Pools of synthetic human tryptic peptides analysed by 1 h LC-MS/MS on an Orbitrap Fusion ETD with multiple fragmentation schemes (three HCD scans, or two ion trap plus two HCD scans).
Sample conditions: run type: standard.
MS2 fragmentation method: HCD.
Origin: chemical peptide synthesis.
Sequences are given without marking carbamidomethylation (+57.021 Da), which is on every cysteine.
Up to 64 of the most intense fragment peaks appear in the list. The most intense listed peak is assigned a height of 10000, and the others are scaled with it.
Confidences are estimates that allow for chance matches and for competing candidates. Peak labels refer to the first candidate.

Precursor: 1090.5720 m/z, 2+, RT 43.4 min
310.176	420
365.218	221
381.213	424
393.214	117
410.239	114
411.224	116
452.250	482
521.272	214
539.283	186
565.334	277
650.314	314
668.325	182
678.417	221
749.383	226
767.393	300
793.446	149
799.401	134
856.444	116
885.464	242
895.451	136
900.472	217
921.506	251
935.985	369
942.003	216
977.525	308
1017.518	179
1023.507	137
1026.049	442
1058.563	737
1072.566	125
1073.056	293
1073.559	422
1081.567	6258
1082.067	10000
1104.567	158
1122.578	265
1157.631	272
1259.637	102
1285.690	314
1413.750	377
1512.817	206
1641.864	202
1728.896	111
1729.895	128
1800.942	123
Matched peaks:
310.176: y2 +YK
381.213: y3 +A
452.250: y4 +A
565.334: y5 +L
678.417: y6 +I
793.446: y7 +D
921.506: y8 +Q
1058.563: y9 +H
1157.631: y10 +V
1285.690: y11 +Q
1413.750: y12 +Q
1512.817: y13 +V
1641.864: y14 +E
885.464: y15²⁺ +Q
942.003: y16²⁺ +L
977.525: y17²⁺ +A
1026.049: y18²⁺ +P
411.224: b4
539.283: b5 +Q
668.325: b6 +E
767.393: b7 +V
895.451: b8 +Q
1023.507: b9 +Q
1122.578: b10 +V
1259.637: b11 +H
1728.896: b15
900.472: b16²⁺ +A
935.985: b17²⁺ +A
1017.518: b18²⁺ +Y
393.214: b4-H2O
521.272: b5-H2O
650.314: b6-H2O
749.383: b7-H2O
1104.567: b10-H2O
799.401: b14-H2O²⁺
856.444: b15-NH3²⁺
1081.567: precursor-H2O²⁺
1082.067: precursor-NH3²⁺
410.239: int PALQ
1729.895: b15 isotope
Ranked matches:
1. EPALQEVQQVHQDILAAYK 99%
PTMs: none; Precursor error: +1.0 ppm; Explained intensity: 96%